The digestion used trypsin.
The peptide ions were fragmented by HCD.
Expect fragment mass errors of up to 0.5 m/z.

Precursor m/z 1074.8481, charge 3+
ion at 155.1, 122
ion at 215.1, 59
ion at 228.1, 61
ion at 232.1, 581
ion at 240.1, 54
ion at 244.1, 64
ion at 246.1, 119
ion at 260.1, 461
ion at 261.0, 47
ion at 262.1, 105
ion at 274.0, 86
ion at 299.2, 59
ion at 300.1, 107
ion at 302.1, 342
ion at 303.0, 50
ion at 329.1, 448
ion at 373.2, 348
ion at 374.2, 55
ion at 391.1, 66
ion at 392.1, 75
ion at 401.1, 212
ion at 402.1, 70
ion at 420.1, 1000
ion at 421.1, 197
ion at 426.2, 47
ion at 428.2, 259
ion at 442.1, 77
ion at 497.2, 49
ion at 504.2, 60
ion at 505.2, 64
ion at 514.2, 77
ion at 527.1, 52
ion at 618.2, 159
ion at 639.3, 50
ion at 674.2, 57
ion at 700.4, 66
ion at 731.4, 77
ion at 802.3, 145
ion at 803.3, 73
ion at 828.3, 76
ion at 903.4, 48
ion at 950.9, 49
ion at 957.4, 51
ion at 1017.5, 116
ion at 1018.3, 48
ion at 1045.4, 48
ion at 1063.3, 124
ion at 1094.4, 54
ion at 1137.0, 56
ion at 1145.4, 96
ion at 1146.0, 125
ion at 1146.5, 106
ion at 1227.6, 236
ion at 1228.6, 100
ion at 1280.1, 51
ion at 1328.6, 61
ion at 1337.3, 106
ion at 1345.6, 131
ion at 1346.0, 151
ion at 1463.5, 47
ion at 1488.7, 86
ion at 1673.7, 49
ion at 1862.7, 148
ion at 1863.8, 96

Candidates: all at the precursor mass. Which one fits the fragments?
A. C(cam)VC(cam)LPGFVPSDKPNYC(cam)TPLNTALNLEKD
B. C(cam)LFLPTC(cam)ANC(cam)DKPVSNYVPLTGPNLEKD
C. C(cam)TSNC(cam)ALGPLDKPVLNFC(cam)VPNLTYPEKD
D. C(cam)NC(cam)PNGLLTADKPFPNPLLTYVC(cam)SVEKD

Option: A; peptide: C(cam)VC(cam)LPGFVPSDKPNYC(cam)TPLNTALNLEKD.

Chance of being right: 99%
Assigned peaks: 232.1 -> a2; 244.1 -> y2-H2O; 260.1 -> b2; 262.1 -> y2; 373.2 -> y3-H2O; 391.1 -> y3; 392.1 -> a3; 420.1 -> b3; 421.1 -> b3 13C; 504.2 -> y4; 505.2 -> a4; 618.2 -> y5; 731.4 -> y6; 802.3 -> y7; 803.3 -> y7 13C; 903.4 -> y8; 1017.5 -> y9; 1018.3 -> y9 13C; 1094.4 -> b19-H2O²⁺; 1146.0 -> y20²⁺; 1227.6 -> y11; 1228.6 -> y11 13C; 1328.6 -> y12; 1346.0 -> y24²⁺; 1488.7 -> y13; 1862.7 -> y16; 1863.8 -> y16 13C